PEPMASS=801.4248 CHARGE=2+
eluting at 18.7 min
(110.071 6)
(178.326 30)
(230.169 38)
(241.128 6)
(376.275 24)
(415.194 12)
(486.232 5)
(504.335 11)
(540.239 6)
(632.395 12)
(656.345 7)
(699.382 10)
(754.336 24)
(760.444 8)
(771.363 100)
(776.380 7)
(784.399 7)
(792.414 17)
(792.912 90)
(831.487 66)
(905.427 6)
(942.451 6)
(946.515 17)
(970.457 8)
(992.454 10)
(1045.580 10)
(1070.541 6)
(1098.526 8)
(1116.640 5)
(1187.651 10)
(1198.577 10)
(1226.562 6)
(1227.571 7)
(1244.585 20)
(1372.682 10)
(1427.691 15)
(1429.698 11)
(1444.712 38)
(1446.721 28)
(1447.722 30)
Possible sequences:
  REEAAVDAQQQK(+229.16) (prob. 99%)
Modified residues: a TMT 6/10/11-plex tag on K12
Elemental formula: C63[13C]4H113N20[15N]O24
Theoretical neutral mass: 1600.8372 Da
Error: -1.3 ppm
Bond coverage: 9 of 11
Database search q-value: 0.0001
Protein: Plectin (PLEC, Q15149)
Location: 1541-1552
Species: Homo sapiens
Stretches of unproven order: R1-E3
Assignments: intact tag (230.17), y1 (376.28), b3 (415.19), b4 (486.23), y2 (504.34), b5-NH3 (540.24), y3 (632.40), b6 (656.35), b7-NH3 (754.34), y4 (760.44), b7 (771.36), p-H2O++ (792.41), p-NH3++ (792.91), y5 (831.49), y6 (946.52), b9 (970.46), y7 (1045.58), b10 (1098.53), y8 (1116.64), y9 (1187.65), a11 (1198.58), b11 (1226.56), b11 isotope (1227.57)

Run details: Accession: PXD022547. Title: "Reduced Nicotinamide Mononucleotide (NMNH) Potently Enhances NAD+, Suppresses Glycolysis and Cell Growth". Biological source: Homo sapiens. Digested with trypsin. Instrument used: Orbitrap Fusion Lumos. Fragmentation used: HCD.